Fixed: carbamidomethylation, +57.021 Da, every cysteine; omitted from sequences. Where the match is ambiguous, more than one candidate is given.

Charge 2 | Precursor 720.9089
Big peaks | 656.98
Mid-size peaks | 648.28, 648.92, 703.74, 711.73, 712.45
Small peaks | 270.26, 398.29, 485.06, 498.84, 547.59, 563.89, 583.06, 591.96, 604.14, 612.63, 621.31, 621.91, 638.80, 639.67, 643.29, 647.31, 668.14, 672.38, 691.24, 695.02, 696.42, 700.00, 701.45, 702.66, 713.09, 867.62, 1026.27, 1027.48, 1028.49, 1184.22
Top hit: RLQAQRNELNAK
Estimated probability: 99%
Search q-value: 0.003 | Precursor neutral mass: 1439.803 Da
Peak assignments:
  498.84 b8(2+)
  648.28 b11(2+)
  711.73 p-18(2+)

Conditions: The sample analysed here came from Homo sapiens. Conditions of this sample: material: cultured cells; health: colorectal cancer; mixed cell lines: SW480 (non-metastatic) and SW620 (metastatic). The sample was digested using trypsin. Instrument: LTQ Orbitrap Velos. Fragments were measured at unit resolution, so match them within 0.5 m/z.